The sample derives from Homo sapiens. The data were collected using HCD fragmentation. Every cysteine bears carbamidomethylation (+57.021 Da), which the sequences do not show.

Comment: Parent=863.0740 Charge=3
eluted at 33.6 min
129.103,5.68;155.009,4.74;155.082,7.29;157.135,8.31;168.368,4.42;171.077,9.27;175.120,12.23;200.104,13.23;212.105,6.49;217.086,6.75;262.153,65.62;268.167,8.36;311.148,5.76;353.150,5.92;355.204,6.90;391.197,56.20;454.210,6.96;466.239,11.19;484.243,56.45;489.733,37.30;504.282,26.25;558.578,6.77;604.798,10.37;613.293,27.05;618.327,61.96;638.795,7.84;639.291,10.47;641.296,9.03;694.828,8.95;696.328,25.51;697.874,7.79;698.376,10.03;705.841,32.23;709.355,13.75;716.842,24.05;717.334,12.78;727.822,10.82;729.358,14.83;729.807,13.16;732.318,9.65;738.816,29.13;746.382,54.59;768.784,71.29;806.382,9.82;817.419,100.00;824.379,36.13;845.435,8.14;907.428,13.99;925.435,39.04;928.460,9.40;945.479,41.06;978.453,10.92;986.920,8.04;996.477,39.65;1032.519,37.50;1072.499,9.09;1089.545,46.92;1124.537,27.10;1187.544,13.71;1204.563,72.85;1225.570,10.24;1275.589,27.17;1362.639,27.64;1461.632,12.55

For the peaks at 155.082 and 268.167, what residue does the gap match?
That is a gap of 113.085, so it matches leucine or isoleucine (L/I) (residue mass 113.084).

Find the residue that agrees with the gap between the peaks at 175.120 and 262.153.
Measured gap 87.033 versus residue mass 87.032: a match to serine (S).

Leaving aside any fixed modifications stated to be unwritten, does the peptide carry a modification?
Nope.

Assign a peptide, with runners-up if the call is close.
PGISEPDGATAQTSADGSQAQNLESR
Assignment confidence: 99%

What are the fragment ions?
175.120 y1
262.153 y2
391.197 y3
504.282 y4
618.327 y5
746.382 y6
817.419 y7
945.479 y8
1032.519 y9
1089.545 y10
1204.563 y11
1275.589 y12
1362.639 y13
155.082 b2
268.167 b3
355.204 b4
484.243 b5
696.328 b7
824.379 b9
925.435 b10
996.477 b11
1124.537 b12
1225.570 b13
729.358 y6-NH3
928.460 y8-NH3
1072.499 y10-NH3
1187.544 y11-NH3
466.239 b5-H2O
806.382 b9-H2O
907.428 b10-H2O
978.453 b11-H2O
200.104 internal AQ